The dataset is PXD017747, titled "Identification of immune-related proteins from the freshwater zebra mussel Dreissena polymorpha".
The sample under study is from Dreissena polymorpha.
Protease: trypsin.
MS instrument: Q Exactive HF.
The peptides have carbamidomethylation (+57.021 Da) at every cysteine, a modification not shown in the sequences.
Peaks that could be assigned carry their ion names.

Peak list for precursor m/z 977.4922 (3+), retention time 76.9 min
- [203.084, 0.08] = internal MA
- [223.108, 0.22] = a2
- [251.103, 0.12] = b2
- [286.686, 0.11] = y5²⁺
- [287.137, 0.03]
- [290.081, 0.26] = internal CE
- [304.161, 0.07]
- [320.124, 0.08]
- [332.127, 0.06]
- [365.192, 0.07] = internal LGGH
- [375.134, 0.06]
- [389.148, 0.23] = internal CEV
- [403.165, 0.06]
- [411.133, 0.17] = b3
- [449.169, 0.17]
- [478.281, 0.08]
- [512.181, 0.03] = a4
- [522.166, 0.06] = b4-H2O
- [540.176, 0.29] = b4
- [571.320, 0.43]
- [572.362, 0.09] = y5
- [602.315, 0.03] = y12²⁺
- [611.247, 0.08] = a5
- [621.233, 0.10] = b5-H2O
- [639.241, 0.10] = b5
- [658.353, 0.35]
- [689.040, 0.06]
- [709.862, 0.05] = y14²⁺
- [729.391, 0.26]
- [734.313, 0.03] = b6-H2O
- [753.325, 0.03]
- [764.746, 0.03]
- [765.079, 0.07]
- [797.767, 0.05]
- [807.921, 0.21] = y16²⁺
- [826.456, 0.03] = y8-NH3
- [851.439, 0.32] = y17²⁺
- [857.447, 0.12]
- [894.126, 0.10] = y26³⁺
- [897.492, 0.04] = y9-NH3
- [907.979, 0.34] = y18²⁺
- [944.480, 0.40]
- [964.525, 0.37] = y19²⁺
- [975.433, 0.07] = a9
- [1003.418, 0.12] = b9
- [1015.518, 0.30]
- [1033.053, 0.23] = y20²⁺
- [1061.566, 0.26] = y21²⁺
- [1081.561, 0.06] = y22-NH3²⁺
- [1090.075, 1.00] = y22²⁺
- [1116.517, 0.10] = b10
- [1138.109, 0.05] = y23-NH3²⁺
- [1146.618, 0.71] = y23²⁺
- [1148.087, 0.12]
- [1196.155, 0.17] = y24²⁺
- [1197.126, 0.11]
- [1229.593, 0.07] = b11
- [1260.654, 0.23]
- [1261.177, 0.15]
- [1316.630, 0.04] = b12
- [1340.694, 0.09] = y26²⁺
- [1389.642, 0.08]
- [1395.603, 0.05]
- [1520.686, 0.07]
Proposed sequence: SYCEVLGGHLLSPVSQSMAAAAEGALRR, probability 99%
Modified residues: only the fixed ones
Formula: C124H204N38O40S2
Share of listed intensity explained: 65%
Bonds covered: 14 of 27
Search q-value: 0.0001
Residues the ladder does not order: S1-Y2, P13-V14, S15-Q16, S17-E23, G24-R28